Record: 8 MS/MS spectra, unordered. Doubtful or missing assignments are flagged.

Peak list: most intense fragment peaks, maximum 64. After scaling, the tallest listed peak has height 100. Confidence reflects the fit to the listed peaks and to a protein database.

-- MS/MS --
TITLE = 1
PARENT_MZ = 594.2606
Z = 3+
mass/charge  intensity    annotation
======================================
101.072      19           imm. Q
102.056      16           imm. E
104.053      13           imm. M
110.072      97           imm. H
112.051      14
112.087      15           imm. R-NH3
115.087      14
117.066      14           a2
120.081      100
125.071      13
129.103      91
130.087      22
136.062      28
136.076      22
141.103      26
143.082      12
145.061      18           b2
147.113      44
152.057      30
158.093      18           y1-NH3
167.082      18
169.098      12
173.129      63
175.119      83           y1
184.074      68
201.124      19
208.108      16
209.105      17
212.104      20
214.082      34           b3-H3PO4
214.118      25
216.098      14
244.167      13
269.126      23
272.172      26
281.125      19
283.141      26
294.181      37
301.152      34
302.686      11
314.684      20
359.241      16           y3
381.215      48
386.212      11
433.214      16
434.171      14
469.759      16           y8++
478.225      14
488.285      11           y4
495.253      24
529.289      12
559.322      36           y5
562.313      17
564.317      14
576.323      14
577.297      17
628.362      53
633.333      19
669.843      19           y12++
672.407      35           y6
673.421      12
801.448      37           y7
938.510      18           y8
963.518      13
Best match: SGS(+79.97)MSQNAHEIAEALR
Confidence: good
Other candidates: S(+79.97)GSMSQNAHEIAEALR, speculative
Positional isomers that this scan does not fully resolve.
Mass error: -0.6 ppm
Share of listed intensity explained: 30%
Species: Neurospora crassa

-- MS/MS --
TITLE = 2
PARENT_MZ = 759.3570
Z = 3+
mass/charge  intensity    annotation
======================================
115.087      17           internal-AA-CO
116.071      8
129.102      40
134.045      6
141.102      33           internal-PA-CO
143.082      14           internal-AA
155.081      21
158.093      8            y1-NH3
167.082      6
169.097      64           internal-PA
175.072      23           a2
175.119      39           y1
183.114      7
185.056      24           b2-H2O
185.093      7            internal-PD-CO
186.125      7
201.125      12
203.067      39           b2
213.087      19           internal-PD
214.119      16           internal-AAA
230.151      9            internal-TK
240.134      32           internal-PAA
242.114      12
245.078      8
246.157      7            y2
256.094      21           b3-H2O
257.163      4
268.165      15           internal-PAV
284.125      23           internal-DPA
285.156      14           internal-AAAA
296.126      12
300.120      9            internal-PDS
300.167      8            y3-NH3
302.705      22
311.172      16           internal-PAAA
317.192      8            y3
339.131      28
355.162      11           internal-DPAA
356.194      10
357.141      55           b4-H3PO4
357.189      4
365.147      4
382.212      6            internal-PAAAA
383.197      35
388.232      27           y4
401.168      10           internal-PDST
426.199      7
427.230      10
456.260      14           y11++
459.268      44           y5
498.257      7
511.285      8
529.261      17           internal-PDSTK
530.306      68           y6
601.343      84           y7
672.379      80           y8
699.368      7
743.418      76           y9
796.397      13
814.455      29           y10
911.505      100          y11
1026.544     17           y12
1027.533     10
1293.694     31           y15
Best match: DSAT(+79.97)PDSTKPAVDPAAAAAAAAAR
Confidence: fair
Other candidates: DSATPDS(+79.97)TKPAVDPAAAAAAAAAR, speculative
Positional isomers that this scan does not fully resolve.
Species: Neurospora crassa

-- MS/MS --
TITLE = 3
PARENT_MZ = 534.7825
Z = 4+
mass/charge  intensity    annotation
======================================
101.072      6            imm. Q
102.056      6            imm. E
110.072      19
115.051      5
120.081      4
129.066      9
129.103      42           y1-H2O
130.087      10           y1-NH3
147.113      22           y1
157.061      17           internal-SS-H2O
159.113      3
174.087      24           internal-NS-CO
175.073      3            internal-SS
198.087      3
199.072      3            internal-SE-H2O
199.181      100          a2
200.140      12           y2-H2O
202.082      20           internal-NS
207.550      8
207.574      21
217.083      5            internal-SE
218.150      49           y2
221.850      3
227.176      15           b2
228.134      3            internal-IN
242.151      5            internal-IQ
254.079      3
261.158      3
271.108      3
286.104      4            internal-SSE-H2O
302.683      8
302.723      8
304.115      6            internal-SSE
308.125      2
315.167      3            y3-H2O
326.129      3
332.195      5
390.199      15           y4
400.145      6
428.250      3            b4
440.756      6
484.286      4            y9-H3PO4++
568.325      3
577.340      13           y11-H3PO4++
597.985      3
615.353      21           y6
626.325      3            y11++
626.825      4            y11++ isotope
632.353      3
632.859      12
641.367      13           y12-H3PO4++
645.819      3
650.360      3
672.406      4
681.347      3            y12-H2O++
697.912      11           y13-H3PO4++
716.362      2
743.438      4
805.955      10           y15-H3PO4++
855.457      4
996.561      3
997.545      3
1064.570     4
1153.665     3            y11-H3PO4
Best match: LINSSEIQSVLRT(+79.97)PKGDAK
Confidence: fair
Other candidates: LINSSEIQS(+79.97)VLRTPKGDAK, speculative
Positional isomers that this scan does not fully resolve.
Species: Neurospora crassa

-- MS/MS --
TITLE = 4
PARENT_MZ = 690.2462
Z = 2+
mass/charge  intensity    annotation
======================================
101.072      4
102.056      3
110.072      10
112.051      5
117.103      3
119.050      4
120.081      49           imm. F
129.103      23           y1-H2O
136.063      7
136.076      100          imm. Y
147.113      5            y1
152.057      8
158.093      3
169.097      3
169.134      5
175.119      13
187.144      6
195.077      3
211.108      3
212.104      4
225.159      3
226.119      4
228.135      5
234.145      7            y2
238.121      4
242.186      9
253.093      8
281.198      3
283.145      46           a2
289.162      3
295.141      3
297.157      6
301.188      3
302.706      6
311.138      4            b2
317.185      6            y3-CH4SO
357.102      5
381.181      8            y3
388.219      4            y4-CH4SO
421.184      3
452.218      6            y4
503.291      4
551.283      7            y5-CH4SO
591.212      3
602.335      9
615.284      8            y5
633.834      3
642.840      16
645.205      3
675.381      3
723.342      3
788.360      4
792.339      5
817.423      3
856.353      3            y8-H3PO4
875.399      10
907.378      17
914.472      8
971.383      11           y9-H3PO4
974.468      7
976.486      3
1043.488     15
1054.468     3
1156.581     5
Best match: YFDS(+79.97)GDYAM(+15.99)SK
Confidence: firm
Other candidates: nothing close
Mass error: -0.7 ppm
Share of listed intensity explained: 51%
Species: Neurospora crassa

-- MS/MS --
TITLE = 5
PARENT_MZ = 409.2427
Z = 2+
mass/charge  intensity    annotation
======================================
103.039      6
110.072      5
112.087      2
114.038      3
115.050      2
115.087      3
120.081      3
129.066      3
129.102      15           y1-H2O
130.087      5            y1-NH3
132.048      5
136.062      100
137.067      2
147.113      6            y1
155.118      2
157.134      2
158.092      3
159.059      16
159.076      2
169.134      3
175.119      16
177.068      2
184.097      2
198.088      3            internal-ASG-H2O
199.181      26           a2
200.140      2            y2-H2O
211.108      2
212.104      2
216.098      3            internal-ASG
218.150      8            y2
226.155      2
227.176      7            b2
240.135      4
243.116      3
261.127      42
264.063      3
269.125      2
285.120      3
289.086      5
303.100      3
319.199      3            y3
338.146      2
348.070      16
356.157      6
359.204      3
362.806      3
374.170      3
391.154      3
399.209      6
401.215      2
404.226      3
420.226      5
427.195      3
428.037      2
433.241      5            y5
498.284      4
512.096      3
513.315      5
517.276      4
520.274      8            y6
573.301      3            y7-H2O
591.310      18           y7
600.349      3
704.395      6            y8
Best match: ILASGGTAK
Confidence: firm
Other candidates: nothing close
Mass error: +0.4 ppm
Share of listed intensity explained: 26%
Species: Neurospora crassa

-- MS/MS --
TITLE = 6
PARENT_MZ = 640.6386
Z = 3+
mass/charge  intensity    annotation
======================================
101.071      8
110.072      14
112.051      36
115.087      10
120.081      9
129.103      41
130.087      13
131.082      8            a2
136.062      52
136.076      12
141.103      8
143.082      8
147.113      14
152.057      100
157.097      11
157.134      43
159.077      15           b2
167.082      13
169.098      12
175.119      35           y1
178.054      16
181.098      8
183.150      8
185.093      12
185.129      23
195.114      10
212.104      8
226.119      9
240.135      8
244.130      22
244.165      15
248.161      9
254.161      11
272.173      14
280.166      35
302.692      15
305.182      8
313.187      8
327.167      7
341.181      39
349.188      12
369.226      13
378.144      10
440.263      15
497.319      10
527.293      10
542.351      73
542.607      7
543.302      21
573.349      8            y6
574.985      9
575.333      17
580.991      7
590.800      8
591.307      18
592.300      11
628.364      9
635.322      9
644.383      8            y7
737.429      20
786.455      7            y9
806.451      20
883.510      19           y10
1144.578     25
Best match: SASSS(+79.97)PNPSAAPAAAAAAGKR
Confidence: tentative
Other candidates: SASS(+79.97)SPNPSAAPAAAAAAGKR, speculative; SAS(+79.97)SSPNPSAAPAAAAAAGKR, speculative; SASSSPNPS(+79.97)AAPAAAAAAGKR, speculative
Positional isomers that this scan does not fully resolve.
Species: Neurospora crassa

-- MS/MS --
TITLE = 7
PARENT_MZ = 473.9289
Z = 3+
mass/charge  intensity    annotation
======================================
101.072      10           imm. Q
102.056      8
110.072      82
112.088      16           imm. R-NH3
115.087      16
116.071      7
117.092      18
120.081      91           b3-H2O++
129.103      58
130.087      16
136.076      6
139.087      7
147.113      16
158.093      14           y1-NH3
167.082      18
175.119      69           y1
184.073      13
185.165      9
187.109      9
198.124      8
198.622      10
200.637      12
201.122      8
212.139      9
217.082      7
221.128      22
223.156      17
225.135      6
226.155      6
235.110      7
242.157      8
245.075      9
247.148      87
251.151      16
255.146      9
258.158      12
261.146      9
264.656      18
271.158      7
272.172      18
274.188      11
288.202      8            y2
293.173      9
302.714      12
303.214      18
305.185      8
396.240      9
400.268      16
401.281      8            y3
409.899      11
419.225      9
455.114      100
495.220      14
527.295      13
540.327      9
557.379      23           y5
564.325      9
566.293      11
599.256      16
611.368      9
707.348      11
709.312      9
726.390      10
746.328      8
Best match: KGAT(+79.97)PSQIGVILR
Confidence: tentative
Other candidates: KGATPS(+79.97)QIGVILR, speculative
Positional isomers that this scan does not fully resolve.
Species: Neurospora crassa

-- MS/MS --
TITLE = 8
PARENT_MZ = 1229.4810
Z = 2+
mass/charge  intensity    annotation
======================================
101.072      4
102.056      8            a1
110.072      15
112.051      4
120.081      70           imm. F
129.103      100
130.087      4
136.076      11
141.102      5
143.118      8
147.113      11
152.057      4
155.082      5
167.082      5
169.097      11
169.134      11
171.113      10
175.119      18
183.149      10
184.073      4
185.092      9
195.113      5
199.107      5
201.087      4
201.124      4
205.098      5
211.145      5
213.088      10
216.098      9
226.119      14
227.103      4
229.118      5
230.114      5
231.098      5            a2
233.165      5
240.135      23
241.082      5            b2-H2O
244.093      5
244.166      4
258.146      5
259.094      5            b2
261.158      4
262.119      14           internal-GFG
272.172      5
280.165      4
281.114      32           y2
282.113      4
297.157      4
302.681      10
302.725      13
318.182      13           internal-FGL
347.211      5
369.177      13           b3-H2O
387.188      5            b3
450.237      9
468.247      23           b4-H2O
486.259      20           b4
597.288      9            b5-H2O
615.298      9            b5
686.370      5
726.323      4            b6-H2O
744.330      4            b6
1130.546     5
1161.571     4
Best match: EEKVEEKEES(+79.97)DEDM(+15.99)GFGLFD
Confidence: good
Other candidates: nothing close
Mass error: +0.8 ppm
Share of listed intensity explained: 35%

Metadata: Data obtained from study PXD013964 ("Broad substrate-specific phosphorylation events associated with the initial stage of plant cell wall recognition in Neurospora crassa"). The origin of the sample is Neurospora crassa. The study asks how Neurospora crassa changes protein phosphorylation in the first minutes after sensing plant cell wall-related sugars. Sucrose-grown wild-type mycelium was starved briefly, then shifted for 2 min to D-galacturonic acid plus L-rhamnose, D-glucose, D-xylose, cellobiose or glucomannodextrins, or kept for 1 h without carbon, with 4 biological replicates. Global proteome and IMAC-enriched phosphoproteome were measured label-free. Cleaved with trypsin. MS used: Q Exactive.